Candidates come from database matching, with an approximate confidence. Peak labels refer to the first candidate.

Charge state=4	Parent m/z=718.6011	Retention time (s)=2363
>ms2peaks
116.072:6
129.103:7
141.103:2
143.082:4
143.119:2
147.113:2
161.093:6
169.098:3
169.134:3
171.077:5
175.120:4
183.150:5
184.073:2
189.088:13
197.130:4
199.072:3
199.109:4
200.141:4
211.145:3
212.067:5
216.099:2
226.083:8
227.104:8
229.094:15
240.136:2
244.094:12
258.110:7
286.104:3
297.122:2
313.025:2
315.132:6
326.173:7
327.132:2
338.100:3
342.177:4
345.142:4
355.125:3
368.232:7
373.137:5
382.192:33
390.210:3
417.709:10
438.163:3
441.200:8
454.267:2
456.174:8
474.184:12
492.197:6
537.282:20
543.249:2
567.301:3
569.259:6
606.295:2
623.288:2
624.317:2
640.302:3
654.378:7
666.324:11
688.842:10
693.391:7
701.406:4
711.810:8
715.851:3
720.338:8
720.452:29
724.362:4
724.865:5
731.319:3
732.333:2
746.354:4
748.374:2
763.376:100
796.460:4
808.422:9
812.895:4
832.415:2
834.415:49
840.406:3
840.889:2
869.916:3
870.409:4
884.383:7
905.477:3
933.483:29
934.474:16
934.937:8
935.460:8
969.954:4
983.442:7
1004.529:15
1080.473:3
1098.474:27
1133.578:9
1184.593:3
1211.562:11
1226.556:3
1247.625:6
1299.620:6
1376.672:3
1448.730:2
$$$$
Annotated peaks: y1 +R (175.120) | y3 +TN (390.210) | y4 +F (537.282) | y5 +E (666.324) | y6 +P (763.376) | y6^2 (382.192) | y7 +A (834.415) | y7^2 (417.709) | y8 +V (933.483) | y9 +A (1004.529) | y10 +E (1133.578) | y11 +N (1247.625) | y11^2 (624.317) | b2 +ST (189.088) | b5 +SSE (492.197) | b8 +PAA (731.319) | b12 (1184.593) | b13 +D (1299.620) | b15^2 +PV (748.374) | b16^2 +E (812.895) | b17^2 +N (869.916) | b19^2 +EA (969.954) | y6-NH3 (746.354) | b2-H2O (171.077) | b3-H2O (258.110) | b4-H2O (345.142) | b5-H2O (474.184) | a2 (161.093) | int PA-CO (141.103) | int AA (143.082) | int PA (169.098) | int PV-CO (169.134) | int PV (197.130) | int EP-CO (199.109) | int AK (200.141) | int TN (216.099) | int EN-H2O (226.083) | int EP (227.104) | int PAA (240.136) | int EN (244.094) | int NEA-H2O (297.122) | int NEA (315.132) | int PEV (326.173) | int ENE-H2O (355.125) | int PAAK (368.232) | int ENE (373.137) | int PEVD (441.200) | int KPEV (454.267) | int PVENE (569.259) | int PVENEA (640.302)
Candidate peptides:
#1 STSSEPAAKPEVDPVENEAVAPEFTNR (confidence 99%)
Chemical formula: C122H191N33O47 | Precursor mass error: +6.4 ppm | Residues the ladder does not order: S1-T2, S3-E5, P6-A8, K9-V12, P14-V15, T25-N26

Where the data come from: Biological source: Homo sapiens. Fragmented using HCD.